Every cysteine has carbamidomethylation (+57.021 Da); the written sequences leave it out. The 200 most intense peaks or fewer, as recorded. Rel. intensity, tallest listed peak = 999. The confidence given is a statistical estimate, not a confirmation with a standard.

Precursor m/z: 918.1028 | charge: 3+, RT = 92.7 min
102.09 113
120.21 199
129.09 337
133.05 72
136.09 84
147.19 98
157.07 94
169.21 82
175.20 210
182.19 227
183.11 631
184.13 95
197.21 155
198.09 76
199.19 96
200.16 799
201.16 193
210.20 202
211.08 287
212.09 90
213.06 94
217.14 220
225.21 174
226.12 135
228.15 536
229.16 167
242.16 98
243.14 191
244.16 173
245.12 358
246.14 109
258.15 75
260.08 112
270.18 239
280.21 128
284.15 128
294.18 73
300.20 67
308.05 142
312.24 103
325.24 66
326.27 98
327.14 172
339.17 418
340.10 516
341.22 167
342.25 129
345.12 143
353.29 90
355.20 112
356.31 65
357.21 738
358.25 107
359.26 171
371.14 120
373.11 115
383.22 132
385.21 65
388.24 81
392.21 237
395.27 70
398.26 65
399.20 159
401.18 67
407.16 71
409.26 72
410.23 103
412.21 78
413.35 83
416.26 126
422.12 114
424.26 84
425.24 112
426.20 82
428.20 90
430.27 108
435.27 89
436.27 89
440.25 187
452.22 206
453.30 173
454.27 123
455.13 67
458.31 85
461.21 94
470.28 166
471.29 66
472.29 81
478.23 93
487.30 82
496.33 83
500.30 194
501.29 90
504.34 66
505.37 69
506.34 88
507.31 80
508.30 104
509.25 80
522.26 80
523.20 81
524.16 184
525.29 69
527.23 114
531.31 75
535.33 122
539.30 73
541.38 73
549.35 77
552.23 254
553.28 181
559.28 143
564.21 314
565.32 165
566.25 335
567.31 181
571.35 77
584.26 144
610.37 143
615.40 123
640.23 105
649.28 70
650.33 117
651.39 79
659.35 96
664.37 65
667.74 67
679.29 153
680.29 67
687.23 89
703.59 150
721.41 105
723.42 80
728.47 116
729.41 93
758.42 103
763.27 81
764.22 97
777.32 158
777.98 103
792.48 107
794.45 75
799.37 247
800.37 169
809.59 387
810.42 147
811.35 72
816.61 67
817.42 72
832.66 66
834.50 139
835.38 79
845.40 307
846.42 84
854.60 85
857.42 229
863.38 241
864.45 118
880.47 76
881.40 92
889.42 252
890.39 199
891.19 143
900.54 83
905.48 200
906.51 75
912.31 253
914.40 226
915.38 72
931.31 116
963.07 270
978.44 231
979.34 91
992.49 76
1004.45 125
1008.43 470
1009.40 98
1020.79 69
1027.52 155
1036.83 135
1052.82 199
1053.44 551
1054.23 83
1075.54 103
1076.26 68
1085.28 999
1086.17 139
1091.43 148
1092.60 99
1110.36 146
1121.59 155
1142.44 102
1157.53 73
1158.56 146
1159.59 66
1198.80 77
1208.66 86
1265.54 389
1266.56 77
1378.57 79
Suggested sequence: QVELNPFFCPDADKLDALDELM(+15.99)R
Confidence in the match: 0.99
Mods: oxidation on M22
Chemical formula: C120H186N30O40S2
Theoretical neutral mass: 2751.2884 Da
Error: -0.7 ppm
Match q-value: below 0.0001
Neutral mass: 2751.287 Da
Order taken from the database: Q1-V2, P6-F7, P10-D11, D13-K14, L21-M22
Fragment matches: F immonium 120.21 | y1 175.20 | a2 200.16 | b2 228.15 | b3-H2O 339.17 | y5(2+) or b3-NH3 340.10 | b3 357.21 | b3 iso1 358.25 | y3 435.27 | b4 470.28 | b4 iso1 471.29 | y4 564.21 | b5-H2O 566.25 | b5 584.26 | b6-NH3 664.37 | y11(2+) 667.74 | y5 679.29 | y5 iso1 680.29 | y12(2+) 703.59 | y6 792.48 | y14(2+) 809.59 | y7 863.38 | y7 iso1 864.45 | y15(2+) 889.42 | parent-H2O(3+) 912.31 | y16(2+) 963.07 | y8 978.44 | y8 iso1 979.34 | y18(2+) 1085.28 | y9 1091.43 | y9 iso1 1092.60 | y20(2+) 1198.80

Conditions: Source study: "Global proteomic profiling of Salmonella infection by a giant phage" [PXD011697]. This one is from Salmonella phage SPN3US. The sample: material: cells; medium: M9CA medium with glucose. The peptides result from digestion with trypsin. Note that the instrument was Orbitrap Fusion Lumos. Fragment m/z values are accurate only to about 0.5.